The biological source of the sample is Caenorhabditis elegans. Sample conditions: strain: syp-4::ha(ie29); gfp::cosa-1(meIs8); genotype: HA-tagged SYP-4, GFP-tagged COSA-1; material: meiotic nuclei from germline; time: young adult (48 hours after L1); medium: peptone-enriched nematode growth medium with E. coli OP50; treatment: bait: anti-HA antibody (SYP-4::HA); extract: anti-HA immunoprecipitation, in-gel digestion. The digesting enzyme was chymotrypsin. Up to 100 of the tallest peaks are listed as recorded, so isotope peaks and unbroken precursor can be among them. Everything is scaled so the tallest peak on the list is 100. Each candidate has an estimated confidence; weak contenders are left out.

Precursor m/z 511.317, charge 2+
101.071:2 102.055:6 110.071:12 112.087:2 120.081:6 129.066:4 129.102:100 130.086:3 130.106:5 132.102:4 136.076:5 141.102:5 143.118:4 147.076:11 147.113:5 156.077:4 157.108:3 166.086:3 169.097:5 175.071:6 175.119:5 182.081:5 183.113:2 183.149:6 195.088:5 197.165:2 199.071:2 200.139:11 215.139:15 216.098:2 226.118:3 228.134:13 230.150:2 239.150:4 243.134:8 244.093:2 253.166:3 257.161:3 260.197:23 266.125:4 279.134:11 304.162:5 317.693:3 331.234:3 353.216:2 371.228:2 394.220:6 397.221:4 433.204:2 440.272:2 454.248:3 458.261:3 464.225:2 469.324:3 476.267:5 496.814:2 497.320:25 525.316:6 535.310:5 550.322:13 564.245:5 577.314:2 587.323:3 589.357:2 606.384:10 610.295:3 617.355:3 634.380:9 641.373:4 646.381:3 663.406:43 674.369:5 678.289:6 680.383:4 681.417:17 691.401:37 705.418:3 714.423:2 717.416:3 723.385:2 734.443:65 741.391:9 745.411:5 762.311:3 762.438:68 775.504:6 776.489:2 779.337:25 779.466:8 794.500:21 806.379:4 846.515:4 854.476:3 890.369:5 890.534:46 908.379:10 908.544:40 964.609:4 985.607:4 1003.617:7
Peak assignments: 132.102 y1+, 260.197 y2+, 331.234 y3+, 525.316 y5+, 681.417 y6+, 794.500 y7+, 964.609 y9+, 228.134 b3+, 497.320 b5+, 634.380 b6+, 317.693 b6++, 691.401 b7+, 762.438 b8+, 890.534 b9+, 371.228 y4-NH3+, 617.355 b6-NH3+, 674.369 b7-NH3+, 745.411 b8-NH3+, 200.139 a3+, 469.324 a5+, 606.384 a6+, 663.406 a7+, 734.443 a8+, 257.161 internal GAK, 266.125 internal HGA, 394.220 internal HGAK, 110.071 immonium H, 112.087 immonium R-NH3
Peptide call: GGIIRHGAKL [near certain, 99%]
PTMs: none; Molecular formula: C45H80N16O11; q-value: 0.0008; From protein: Propionyl-CoA carboxylase beta chain, mitochondrial (pccb-1, Q20676); Protein positions: 402-411; Organism: Caenorhabditis elegans; Neutral mass: 1020.619 Da; Stretches of unproven order: G2-I3